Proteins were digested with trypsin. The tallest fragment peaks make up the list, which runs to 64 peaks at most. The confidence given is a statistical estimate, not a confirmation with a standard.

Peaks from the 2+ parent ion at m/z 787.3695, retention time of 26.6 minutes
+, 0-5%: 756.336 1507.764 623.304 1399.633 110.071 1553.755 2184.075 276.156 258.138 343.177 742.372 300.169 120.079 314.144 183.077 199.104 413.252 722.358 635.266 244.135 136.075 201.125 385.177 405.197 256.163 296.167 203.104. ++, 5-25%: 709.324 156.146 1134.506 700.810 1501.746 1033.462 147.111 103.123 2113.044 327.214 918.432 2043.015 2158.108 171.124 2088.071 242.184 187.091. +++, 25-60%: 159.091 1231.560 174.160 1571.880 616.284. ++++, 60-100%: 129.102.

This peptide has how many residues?
Residues: 14.

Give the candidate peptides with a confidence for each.
GVWPTDASHFAEEK (99%)

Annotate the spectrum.
imm(H) at 110.071, imm(F) at 120.079, a2 at 129.102, y1 at 147.111, imm(W) at 159.091, y2 at 276.156, b3 at 343.177, y3 at 405.197, y11++ at 616.284, y5 at 623.304, y12-NH3++ at 700.810, y12++ at 709.324, y8 at 918.432, y9 at 1033.462, y10 at 1134.506, y11 at 1231.560, y12-H2O at 1399.633

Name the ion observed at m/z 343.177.
The signal at m/z 343.177 is annotated b3: the first 3 residues (GVW), charge 1+.

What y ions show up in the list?
y1, y2, y3, y5, y8, y9, y10, y11 and y12.

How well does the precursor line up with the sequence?
The error is +2.3 ppm relative to the theoretical m/z of 787.3677.

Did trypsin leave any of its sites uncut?
No missed cleavages.